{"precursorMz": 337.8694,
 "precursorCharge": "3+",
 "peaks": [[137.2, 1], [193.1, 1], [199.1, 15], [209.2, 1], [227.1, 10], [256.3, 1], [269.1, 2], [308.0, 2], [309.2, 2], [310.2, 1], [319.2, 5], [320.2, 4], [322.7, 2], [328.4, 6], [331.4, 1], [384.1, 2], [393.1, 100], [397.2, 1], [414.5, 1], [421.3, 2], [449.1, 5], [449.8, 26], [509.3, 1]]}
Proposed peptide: LLFESTK(+8.01)R(+10.01) (99%)
Mods: a heavy SILAC label on K7 and a heavy SILAC label on R8 | Chemical formula: C33[13C]12H76N6[15N]6O13 | Precursor mass error: -1.6 ppm | Bonds covered: 2 of 7 | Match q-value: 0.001 | Taxon: Staphylococcus aureus | Order taken from the database: F3-R8
Fragment matches: 199.1 a2 | 227.1 b2 | 393.1 y6 2+ | 449.8 y7 2+

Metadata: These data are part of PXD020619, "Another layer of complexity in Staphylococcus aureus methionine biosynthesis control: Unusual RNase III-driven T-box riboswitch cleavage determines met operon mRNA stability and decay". The sample was taken from Staphylococcus aureus subsp. aureus str. Newman. Conditions of this sample: strain: Newman; material: cells; medium: chemically defined medium without methionine; treatment: methionine addition after methionine deprivation; dose: 10 mM methionine. Cleavage enzyme: trypsin. Fragment tolerance: 0.5 m/z.